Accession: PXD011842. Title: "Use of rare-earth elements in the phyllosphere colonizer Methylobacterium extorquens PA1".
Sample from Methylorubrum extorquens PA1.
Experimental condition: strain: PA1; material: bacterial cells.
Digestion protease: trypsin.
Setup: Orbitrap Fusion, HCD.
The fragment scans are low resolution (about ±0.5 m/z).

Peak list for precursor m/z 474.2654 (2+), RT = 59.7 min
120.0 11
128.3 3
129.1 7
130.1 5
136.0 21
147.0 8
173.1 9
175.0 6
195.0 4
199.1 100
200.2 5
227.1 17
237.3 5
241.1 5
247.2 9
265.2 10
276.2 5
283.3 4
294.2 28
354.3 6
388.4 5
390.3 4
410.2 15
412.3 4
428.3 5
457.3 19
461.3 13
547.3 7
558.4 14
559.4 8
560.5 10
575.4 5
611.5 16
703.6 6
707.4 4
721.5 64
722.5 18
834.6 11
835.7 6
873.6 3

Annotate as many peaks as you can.
120.0 -> imm. F, 129.1 -> y1-H2O, 136.0 -> imm. Y, 147.0 -> y1, 199.1 -> a2, 227.1 -> b2, 276.2 -> y2-H2O, 294.2 -> y2, 390.3 -> b3, 457.3 -> y3, 558.4 -> y4, 703.6 -> y5-H2O, 721.5 -> y5, 722.5 -> y5 isotope, 834.6 -> y6, 835.7 -> y6 isotope

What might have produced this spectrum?
1. LLYTYFK (almost certain)

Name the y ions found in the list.
y1, y2, y3, y4, y5 and y6.

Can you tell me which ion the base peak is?
Identity of m/z 199.1: a2 - the first 2 residues (LL), charge 1+, minus CO.

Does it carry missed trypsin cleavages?
It has none.

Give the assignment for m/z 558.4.
The peak at m/z 558.4 comes from y4, that is, the last 4 residues (TYFK), charge 1+.